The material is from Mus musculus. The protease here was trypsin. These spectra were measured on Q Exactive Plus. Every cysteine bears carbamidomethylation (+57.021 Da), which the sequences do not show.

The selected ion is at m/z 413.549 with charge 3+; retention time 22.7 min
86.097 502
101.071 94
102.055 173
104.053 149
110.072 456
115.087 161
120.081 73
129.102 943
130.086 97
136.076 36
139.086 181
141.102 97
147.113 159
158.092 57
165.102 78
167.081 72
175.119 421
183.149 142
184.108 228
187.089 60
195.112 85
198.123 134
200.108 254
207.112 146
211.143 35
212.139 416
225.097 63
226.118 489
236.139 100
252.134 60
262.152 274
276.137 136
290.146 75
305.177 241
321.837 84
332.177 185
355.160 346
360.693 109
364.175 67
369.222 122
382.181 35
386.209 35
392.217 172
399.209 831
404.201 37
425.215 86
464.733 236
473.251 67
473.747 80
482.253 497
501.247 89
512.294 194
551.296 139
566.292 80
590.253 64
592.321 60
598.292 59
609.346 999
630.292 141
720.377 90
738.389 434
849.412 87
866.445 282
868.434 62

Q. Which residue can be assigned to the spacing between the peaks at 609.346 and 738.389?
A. The gap comes to 129.043. The residue that fits is glutamate (E), residue mass 129.043.

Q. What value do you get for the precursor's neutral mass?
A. The value is 1237.625 Da, the product of (m/z − 1.00728) and 3.

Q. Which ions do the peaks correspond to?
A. y1 +R 175.119, y2 +S 262.152, y3 +H 399.209, y3++ 200.108, y4 +I 512.294, y5 +P 609.346, y5++ 305.177, y6 +E 738.389, y7 +Q 866.445, y8++ +P 482.253, y8+++ 321.837, b2 +M[+15.9949]K 276.137, b4 +PQ 501.247, b5 +E 630.292, b6++ +P 364.175, y1-NH3 158.092, y3-NH3 382.181, y5-NH3 592.321, y6-H2O 720.377, y6-H2O++ 360.693, y7-NH3 849.412, y7-NH3++ 425.215, y8-H2O++ 473.251, b2-CH4SO 212.139, b5-CH4SO 566.292, parent-CH4SO+++ 392.217, int PI-CO 183.149, int PQ-CO 198.123, int PI 211.143, int HS 225.097, int PQ 226.118, int PQE 355.160, L/I immonium 86.097, Q immonium 101.071, E immonium 102.055, M immonium 104.053, H immonium 110.072

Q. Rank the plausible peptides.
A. M[+15.9949]KPQEPIHSR (confidence 0.99)